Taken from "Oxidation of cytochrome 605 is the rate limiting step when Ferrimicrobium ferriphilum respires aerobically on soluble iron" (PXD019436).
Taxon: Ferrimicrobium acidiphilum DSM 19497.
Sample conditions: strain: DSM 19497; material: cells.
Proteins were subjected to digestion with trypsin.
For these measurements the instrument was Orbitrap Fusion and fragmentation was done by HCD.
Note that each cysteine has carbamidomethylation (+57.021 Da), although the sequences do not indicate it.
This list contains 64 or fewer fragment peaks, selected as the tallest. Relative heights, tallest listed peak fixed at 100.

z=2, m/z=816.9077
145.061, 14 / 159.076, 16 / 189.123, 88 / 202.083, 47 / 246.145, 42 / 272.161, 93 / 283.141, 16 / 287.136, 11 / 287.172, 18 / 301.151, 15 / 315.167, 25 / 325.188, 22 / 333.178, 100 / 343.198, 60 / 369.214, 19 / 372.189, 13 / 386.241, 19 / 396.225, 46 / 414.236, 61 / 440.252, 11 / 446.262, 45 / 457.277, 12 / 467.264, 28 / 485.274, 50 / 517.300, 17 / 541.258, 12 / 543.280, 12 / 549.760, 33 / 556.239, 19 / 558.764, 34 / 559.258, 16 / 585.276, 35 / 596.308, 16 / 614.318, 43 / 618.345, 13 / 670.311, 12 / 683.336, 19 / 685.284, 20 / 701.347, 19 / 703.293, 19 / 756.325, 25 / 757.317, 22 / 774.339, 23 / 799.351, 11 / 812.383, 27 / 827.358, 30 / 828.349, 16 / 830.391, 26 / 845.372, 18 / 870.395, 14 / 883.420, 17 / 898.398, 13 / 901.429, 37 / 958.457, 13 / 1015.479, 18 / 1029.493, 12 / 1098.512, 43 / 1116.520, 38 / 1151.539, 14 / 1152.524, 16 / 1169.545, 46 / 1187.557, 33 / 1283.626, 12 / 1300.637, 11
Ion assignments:
internal SG: 145.06
b2: 159.08
y2: 189.12
internal SGG: 202.08
y3: 246.15
b3: 272.16
internal ANT: 287.14
y4-H2O: 315.17
b4-H2O: 325.19
y4: 333.18
b4: 343.20
a5: 386.24
b5-H2O: 396.23
b5: 414.24
y5: 446.26
a6: 457.28
b6-H2O: 467.26
b6: 485.27
y6: 517.30
b7-H2O: 596.31
b7: 614.32
y7: 618.35
b8-H2O: 683.34
b8: 701.35
b9-H2O: 812.38
b9: 830.39
b10-H2O: 883.42
b10: 901.43
b11: 1015.48
b12-H2O: 1098.51
b12: 1116.52
b13-H2O: 1169.55
b13: 1187.56
b14-NH3: 1283.63
b14: 1300.64
Suggested sequence: SALAAAESQ[Deamidated]ANTALSGGL
Confidence: high, 99%
PTMs: deamidation on Q9; Molecular formula: C67H113N19O28; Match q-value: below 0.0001; Protein: Putative ABC transporter-binding protein (FEAC_27220, A0A0D8FQH5); Location: 428-445; Taxon: Ferrimicrobium acidiphilum; Precursor neutral mass: 1631.801 Da; Residues whose order the peaks leave open: S1-A2, G17-L18